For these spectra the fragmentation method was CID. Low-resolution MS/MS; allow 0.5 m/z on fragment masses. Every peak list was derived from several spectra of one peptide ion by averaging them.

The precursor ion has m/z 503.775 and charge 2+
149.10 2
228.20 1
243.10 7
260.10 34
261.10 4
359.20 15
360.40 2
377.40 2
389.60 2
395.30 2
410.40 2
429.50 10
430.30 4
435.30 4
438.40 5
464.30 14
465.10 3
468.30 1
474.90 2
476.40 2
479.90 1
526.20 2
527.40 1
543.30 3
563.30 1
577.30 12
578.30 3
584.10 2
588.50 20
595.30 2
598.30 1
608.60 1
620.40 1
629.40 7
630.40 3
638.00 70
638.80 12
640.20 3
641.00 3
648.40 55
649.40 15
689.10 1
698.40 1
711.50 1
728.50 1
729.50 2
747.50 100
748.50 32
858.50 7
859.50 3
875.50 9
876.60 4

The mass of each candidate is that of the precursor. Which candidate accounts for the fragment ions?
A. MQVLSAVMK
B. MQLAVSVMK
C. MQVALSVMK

Candidate C, MQVALSVMK.

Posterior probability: 0.99
Peak labels:
y3	377.40
y4	464.30
y5	577.30
y6	648.40
y7	747.50
y8	875.50
y8 2+	438.40
b2	260.10
b3	359.20
b5	543.30
y8-NH3	858.50
y8-H2O 2+	429.50
b2-NH3	243.10
b3 isotope	360.40
y4 isotope	465.10
y5 isotope	578.30
y6 isotope	649.40
y7 isotope	748.50
y8-NH3 isotope	859.50
y8 isotope	876.60